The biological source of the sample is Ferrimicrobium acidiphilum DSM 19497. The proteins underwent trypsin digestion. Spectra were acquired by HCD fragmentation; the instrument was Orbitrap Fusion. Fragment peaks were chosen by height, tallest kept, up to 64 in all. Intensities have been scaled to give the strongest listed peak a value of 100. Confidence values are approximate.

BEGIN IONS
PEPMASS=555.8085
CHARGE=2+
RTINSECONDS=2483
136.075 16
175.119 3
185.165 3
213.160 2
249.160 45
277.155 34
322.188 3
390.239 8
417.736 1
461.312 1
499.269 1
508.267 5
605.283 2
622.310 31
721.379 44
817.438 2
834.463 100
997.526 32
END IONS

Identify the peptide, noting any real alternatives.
{"IYLVNWFR": 0.99}

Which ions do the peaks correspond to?
136.075  immonium Y
175.119  y1+
185.165  int. LV-CO
213.160  int. LV
249.160  a2+
277.155  b2+
322.188  y2+
390.239  b3+
417.736  y6++
499.269  y7++
508.267  y3+
605.283  y4-NH3+
622.310  y4+
721.379  y5+
817.438  y6-NH3+
834.463  y6+
997.526  y7+

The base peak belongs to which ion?
The ion y6+ gives the peak at m/z 834.463; it corresponds to the last 6 residues (LVNWFR), charge 1+.

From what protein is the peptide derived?
Phosphoenolpyruvate carboxykinase [GTP] (pckG, A0A0D8FW99), residues 478 to 485.

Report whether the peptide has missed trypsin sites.
No.